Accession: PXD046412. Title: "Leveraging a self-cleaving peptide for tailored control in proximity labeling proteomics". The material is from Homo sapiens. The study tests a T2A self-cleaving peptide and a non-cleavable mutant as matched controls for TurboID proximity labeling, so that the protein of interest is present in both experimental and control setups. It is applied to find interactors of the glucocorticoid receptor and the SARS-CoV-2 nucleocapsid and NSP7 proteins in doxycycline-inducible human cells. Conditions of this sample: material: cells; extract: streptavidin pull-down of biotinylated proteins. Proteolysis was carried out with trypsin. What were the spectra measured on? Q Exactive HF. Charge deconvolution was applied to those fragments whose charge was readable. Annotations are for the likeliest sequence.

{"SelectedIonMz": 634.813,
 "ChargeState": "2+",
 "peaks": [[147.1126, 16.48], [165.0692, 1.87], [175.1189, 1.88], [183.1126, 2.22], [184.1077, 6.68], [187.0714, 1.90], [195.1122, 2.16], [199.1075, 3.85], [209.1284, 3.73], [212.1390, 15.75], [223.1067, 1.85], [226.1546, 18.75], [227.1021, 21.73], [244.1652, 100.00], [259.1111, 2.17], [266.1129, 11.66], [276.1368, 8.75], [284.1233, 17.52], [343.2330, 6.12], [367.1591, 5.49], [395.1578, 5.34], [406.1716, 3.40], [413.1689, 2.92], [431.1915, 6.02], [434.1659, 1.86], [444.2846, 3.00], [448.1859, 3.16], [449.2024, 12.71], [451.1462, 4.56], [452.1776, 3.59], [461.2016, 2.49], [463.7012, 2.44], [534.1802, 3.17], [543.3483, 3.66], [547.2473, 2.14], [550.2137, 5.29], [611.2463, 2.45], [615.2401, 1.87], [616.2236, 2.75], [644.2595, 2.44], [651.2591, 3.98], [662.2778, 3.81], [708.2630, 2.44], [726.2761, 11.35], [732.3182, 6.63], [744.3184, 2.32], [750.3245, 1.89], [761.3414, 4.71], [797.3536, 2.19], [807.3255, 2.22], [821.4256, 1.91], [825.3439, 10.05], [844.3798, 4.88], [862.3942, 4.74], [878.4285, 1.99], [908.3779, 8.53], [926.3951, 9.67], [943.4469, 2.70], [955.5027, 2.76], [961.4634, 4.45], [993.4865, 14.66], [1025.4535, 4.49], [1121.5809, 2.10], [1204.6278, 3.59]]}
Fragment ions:
m/z 244.1652: y2
m/z 226.1546: y2-H2O
m/z 147.1126: y1
m/z 212.1390: b2-CH4SO
m/z 993.4865: y9
m/z 726.2761: b6
m/z 825.3439: b7
m/z 926.3951: b8
m/z 276.1368: b2
m/z 908.3779: b8-H2O
m/z 343.2330: y3
m/z 862.3942: b8-CH4SO
m/z 761.3414: b7-CH4SO
m/z 451.1462: GDYD internal
m/z 1025.4535: b9
m/z 961.4634: b9-CH4SO
m/z 662.2778: b6-CH4SO
m/z 543.3483: y5
m/z 448.1859: b4
m/z 444.2846: y4
m/z 413.1689: b7²⁺
m/z 611.2463: b5
m/z 463.7012: b8²⁺
m/z 708.2630: b6-H2O
m/z 807.3255: b7-H2O
m/z 797.3536: a7
m/z 259.1111: b2-NH3
m/z 547.2473: b5-CH4SO
m/z 1121.5809: y10
Candidates:
* M(ox)KGDYDVTVPK (very strong)
Elemental formula: C55H89N13O19S; Calculated monoisotopic mass: 1267.6118 Da; Explained intensity: 63%; Bond coverage: 9 of 10; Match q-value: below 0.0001; Protein: Neuroblast differentiation-associated protein AHNAK (AHNAK, Q09666); Residues: 1465-1475; Measured neutral mass: 1267.611 Da